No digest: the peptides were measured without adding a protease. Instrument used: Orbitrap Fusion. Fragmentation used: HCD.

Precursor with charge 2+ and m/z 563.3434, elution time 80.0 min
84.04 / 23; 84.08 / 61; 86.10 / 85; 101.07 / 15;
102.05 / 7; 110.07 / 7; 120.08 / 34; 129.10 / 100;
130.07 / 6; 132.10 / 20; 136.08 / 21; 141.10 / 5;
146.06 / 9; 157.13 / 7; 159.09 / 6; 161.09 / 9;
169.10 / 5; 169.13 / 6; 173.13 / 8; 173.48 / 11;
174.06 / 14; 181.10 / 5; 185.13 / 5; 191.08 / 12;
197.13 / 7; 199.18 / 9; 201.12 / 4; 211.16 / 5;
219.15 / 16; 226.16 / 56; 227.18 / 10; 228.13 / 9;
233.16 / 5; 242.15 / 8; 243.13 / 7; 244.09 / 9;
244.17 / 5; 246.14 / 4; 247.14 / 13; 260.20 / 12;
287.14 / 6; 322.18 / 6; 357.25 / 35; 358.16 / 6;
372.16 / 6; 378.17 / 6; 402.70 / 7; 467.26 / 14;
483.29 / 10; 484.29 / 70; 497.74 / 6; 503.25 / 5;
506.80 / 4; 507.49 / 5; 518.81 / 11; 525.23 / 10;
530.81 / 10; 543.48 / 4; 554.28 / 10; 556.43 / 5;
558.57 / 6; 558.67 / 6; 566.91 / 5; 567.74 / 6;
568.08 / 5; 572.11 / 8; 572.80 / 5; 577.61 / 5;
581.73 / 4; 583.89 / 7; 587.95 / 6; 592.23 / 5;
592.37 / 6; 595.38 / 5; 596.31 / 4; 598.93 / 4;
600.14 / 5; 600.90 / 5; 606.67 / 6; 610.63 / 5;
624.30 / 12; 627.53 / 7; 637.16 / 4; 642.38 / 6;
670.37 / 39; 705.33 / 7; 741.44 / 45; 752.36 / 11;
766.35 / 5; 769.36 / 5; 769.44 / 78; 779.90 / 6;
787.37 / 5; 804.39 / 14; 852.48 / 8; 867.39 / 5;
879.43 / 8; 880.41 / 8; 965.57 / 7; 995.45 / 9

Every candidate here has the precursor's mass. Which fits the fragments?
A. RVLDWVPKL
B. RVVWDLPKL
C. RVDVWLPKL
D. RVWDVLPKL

Candidate A. Number of matched b and y ions: 6 for A, 4 for B, 4 for C and 4 for D.

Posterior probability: 0.98
Fragment annotation:
y1+ +L 132.10
y2+ +K 260.20
y3+ +P 357.25
b4+ 484.29
b5+ +W 670.37
b6+ +V 769.44
b4-NH3+ 467.26
a5+ 642.38
a6+ 741.44
imm(K-NH3) 84.08
imm(L/I) 86.10
imm(W) 159.09
Probable second peptide in the scan: FVYDVQDQL (2+), giving b2+ 247.14, y4+ 503.25, b4+ 525.23, b5+ 624.30, b6+ 752.36, b7+ 867.39, b8+ 995.45